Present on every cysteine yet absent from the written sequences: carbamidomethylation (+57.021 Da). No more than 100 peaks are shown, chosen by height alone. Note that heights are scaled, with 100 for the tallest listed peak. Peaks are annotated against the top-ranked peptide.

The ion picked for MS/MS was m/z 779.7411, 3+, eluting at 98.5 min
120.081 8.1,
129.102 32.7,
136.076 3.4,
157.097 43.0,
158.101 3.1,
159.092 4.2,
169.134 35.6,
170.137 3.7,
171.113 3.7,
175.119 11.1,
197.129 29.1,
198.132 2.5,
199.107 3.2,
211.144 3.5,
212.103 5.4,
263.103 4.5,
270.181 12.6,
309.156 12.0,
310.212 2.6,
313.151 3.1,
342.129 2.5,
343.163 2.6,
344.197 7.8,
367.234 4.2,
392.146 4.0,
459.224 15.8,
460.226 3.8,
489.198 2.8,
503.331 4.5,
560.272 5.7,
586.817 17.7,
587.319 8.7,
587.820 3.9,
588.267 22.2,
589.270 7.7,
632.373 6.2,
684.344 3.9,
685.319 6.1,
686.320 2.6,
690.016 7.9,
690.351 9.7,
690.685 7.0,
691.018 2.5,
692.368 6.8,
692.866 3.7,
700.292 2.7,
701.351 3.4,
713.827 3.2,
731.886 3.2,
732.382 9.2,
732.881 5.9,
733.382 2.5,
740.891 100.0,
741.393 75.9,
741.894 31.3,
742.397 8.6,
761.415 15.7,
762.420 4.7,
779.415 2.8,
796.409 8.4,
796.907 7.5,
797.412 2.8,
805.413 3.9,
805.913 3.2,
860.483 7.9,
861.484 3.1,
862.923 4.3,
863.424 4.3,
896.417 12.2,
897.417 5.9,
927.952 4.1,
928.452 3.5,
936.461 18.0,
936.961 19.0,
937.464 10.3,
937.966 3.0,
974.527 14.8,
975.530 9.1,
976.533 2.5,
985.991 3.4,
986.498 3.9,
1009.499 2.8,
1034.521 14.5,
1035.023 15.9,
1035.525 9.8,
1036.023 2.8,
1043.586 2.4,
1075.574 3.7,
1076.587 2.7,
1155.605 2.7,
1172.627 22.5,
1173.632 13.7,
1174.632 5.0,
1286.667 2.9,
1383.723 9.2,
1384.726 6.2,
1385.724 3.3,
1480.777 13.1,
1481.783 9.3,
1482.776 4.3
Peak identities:
175.119 → y1
503.331 → y4
632.373 → y5
761.415 → y6
860.483 → y7
974.527 → y8
1075.574 → y9
1172.627 → y10
586.817 → y10^2+
1286.667 → y11
1383.723 → y12
692.368 → y12^2+
1480.777 → y13
740.891 → y13^2+
805.413 → y14^2+
862.923 → y15^2+
936.461 → y16^2+
985.991 → y17^2+
1034.521 → y18^2+
690.016 → y18^3+
157.097 → b1
270.181 → b2
367.234 → b3
1155.605 → y10-NH3
731.886 → y13-H2O^2+
732.382 → y13-NH3^2+
796.409 → y14-H2O^2+
927.952 → y16-NH3^2+
129.102 → a1
169.134 → internal-PV-CO
171.113 → internal-PT-CO
197.129 → internal-PV
199.107 → internal-PT
211.144 → internal-LP
212.103 → internal-PN
263.103 → internal-FD
309.156 → internal-PPN
310.212 → internal-LPV
313.151 → internal-NPT
342.129 → internal-DEP
343.163 → internal-NVE
344.197 → internal-PVF
392.146 → internal-FDE
459.224 → internal-PVFD
489.198 → internal-FDEP
588.267 → internal-PVFDE
685.319 → internal-PVFDEP
120.081 → F immonium
158.101 → b1 iso1
170.137 → internal-PV-CO iso1
198.132 → internal-PV iso1
460.226 → internal-PVFD iso1
587.319 → y10^2+ iso1
587.820 → y10^2+ iso2
589.270 → internal-PVFDE iso1
686.320 → internal-PVFDEP iso1
690.351 → y18^3+ iso1
690.685 → y18^3+ iso2
691.018 → y18^3+ iso3
692.866 → y12^2+ iso1
732.881 → y13-NH3^2+ iso1
733.382 → y13-NH3^2+ iso2
741.393 → y13^2+ iso1
741.894 → y13^2+ iso2
742.397 → y13^2+ iso3
762.420 → y6 iso1
796.907 → y14-H2O^2+ iso1
797.412 → y14-H2O^2+ iso2
805.913 → y14^2+ iso1
861.484 → y7 iso1
863.424 → y15^2+ iso1
928.452 → y16-NH3^2+ iso1
936.961 → y16^2+ iso1
937.464 → y16^2+ iso2
937.966 → y16^2+ iso3
975.530 → y8 iso1
976.533 → y8 iso2
986.498 → y17^2+ iso1
1035.023 → y18^2+ iso1
1035.525 → y18^2+ iso2
1036.023 → y18^2+ iso3
1076.587 → y9 iso1
1173.632 → y10 iso1
1174.632 → y10 iso2
1384.726 → y12 iso1
1385.724 → y12 iso2
1481.783 → y13 iso1
1482.776 → y13 iso2
First choice: (carb)-ILPVFDEPPNPTNVEESLKR (prob. 99%)
Chemical formula: C104H165N27O34
Explained intensity: 95%

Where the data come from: The sample is from Homo sapiens. The sample: material: kidney tissue; method: LC-MS/MS, Q Exactive HF. Protease used: trypsin. Fragmentation type: HCD.